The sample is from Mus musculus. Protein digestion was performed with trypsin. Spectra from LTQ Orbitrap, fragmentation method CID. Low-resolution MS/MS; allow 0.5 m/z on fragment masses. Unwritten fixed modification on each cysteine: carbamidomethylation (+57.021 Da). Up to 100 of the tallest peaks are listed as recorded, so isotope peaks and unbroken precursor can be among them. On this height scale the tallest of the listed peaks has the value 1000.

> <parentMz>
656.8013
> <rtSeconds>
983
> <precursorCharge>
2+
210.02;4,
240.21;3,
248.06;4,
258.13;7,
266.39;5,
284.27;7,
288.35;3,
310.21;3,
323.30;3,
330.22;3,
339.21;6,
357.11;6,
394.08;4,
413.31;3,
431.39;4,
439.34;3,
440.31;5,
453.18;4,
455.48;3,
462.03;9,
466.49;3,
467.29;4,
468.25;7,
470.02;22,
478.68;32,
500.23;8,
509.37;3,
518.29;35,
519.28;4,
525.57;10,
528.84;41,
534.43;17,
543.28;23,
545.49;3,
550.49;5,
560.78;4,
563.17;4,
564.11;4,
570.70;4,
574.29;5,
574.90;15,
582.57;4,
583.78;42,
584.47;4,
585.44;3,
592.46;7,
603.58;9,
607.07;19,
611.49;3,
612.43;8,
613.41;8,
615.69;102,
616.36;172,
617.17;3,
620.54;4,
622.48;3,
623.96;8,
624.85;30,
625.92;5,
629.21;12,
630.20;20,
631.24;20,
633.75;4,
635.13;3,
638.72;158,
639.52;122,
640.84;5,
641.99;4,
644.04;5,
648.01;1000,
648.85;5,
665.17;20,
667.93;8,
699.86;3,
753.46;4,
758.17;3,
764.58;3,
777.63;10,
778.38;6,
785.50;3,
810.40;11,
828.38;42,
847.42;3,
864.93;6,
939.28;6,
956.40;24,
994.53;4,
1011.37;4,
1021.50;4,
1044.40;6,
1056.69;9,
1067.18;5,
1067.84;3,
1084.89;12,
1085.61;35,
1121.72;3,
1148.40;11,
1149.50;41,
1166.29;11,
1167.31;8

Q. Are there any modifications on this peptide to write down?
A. Yes, oxidation on M6.

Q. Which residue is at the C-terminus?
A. K, lysine.

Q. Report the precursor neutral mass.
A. It comes to 1311.588 Da, via (m/z − 1.00728) × 2.

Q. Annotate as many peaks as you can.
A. y4 = 518.29, y5 +M[+15.9949] = 665.17, y6 +Y = 828.38, y7 +Q = 956.40, y7²⁺ = 478.68, y8 +E = 1085.61, y8²⁺ = 543.28, b5-H2O = 630.20, b5-NH3 = 631.24, b9-NH3 = 1149.50, prec-H2O²⁺ = 648.01, y4 13C = 519.28

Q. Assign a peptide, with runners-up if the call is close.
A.
  QVEQYM[+15.9949]SFHK [99%]

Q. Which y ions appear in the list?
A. y4, y5, y6, y7 and y8.